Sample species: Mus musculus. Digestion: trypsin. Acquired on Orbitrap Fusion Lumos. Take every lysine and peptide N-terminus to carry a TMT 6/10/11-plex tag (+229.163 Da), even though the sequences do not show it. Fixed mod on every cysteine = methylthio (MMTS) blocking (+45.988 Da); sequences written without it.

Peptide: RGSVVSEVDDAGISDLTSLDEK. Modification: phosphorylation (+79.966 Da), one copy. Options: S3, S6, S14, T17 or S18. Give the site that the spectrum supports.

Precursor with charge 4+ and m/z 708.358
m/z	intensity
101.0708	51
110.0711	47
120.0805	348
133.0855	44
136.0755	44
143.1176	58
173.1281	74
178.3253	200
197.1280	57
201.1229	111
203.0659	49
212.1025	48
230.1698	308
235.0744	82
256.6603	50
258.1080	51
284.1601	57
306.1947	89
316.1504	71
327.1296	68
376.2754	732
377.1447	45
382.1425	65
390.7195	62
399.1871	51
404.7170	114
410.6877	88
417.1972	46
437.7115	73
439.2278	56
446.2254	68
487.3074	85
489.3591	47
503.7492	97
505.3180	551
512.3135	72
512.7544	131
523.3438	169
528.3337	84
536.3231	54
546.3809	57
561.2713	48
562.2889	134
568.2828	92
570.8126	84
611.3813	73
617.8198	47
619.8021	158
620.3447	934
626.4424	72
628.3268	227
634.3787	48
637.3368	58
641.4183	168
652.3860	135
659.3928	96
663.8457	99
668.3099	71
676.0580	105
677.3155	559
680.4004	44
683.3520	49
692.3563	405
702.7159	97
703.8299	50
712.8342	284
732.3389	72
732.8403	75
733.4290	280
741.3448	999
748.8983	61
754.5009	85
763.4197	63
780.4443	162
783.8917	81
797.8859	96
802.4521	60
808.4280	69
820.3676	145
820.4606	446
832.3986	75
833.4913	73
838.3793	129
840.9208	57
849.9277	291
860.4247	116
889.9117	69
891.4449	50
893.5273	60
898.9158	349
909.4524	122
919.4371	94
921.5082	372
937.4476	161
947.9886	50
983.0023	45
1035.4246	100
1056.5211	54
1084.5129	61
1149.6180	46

The modification lies on S3, hence RGS(+79.97)VVSEVDDAGISDLTSLDEK. b(5)++ at 404.7170 and b(5)+ at 808.4280 can be explained by S3 but not by S6. The ions b(10)++ at 677.3155, b(11)++ at 712.8342 and b(12)++ at 741.3448 fit S3 and not S14. Placement on S3 fits b(10)++ at 677.3155, b(12)++ at 741.3448 and y(6)+ at 921.5082; placement on T17 does not.

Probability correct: 0.99
Annotation: 173.13: int(IS-CO); 201.12: int(IS); 203.07: int(SD); 230.17: intact tag; 256.66: b(3)-H3PO4++; 306.19: b(4)-H3PO4++; 316.15: int(VSE); 376.28: y(1)+; 404.72: b(5)++; 417.20: int(SDLT); 439.23: b(6)-H2O++; 487.31: y(2)-H2O+; 503.75: b(7)-H2O++; 505.32: y(2)+; 512.31: b(3)-H3PO4+; 512.75: b(7)++; 562.29: b(8)++; 570.81: b(9)-H3PO4++; 611.38: b(4)-H3PO4+; 619.80: b(9)++; 620.34: y(3)+; 628.33: b(10)-H3PO4++; 663.85: b(11)-H3PO4++; 668.31: b(10)-H2O++; 677.32: b(10)++; 692.36: b(12)-H3PO4++; 703.83: b(11)-H2O++; 712.83: b(11)++; 732.34: b(12)-H2O++; 732.84: b(12)-H2O++ iso1; 733.43: y(4)+; 741.34: b(12)++; 748.90: b(13)-H3PO4++; 797.89: b(13)++; 802.45: y(5)-H2O+; 808.43: b(5)+; 820.46: y(5)+; 832.40: b(14)-H2O++; 849.93: b(15)-H3PO4++; 889.91: b(15)-H2O++; 898.92: b(15)++; 921.51: y(6)+; 1149.62: y(8)+